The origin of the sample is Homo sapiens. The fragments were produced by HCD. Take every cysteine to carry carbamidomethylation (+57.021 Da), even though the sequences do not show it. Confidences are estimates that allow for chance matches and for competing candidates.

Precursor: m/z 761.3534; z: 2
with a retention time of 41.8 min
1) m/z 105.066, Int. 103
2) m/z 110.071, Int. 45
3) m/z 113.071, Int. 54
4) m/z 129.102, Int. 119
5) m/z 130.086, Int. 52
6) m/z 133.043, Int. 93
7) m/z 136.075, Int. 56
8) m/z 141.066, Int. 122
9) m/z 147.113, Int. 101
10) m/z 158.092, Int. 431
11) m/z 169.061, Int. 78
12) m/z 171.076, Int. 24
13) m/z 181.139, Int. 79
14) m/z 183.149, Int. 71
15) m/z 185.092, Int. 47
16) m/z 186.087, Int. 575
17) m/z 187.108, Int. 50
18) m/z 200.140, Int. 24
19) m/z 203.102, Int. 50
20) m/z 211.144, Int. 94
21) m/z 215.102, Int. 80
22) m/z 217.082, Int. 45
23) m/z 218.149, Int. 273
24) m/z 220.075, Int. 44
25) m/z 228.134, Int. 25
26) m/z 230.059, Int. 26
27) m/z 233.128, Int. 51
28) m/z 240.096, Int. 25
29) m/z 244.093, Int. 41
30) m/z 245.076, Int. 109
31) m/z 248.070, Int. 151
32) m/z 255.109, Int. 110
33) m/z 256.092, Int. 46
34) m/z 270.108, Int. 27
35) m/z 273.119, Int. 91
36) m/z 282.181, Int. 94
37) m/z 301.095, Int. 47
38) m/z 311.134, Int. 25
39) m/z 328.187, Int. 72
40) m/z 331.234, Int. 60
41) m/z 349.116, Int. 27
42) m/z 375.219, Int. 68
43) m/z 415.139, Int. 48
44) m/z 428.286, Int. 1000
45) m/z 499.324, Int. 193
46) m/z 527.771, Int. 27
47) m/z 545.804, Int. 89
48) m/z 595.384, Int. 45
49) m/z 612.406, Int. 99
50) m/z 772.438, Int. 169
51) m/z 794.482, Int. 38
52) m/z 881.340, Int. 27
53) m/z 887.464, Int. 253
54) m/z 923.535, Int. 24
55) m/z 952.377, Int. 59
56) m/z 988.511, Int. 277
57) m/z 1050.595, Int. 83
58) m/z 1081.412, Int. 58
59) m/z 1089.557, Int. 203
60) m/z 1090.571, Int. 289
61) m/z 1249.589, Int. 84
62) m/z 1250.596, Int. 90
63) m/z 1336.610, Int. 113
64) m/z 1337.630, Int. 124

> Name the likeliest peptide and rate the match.
NASCTTN[Deamidated]CLAPLAK
Match confidence: 0.99

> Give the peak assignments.
147.113 (y1 +K), 218.149 (y2 +A), 331.234 (y3 +L), 428.286 (y4 +P), 499.324 (y5 +A), 612.406 (y6 +L), 772.438 (y7 +C), 887.464 (y8 +N[Deamidated]), 988.511 (y9 +T), 1089.557 (y10 +T), 1249.589 (y11 +C), 1336.610 (y12 +S), 186.087 (b2 +NA), 273.119 (b3 +S), 129.102 (y1-H2O), 130.086 (y1-NH3), 200.140 (y2-H2O), 595.384 (y6-NH3), 169.061 (b2-NH3), 255.109 (b3-H2O), 256.092 (b3-NH3), 415.139 (b4-H2O), 158.092 (a2), 183.149 (internal-PL-CO), 185.092 (internal-TT-H2O), 203.102 (internal-TT), 211.144 (internal-PL), 217.082 (internal-TN[Deamidated]), 220.075 (internal-SC-CO), 230.059 (internal-SC-H2O), 248.070 (internal-SC), 282.181 (internal-LAP), 349.116 (internal-SCT), 133.043 (C(cam) immonium), 1250.596 (y11 isotope)

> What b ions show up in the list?
b2 and b3.

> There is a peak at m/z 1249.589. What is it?
m/z 1249.589 is labelled y11, which refers to the last 11 residues (CTTNCLAPLAK), charge 1+.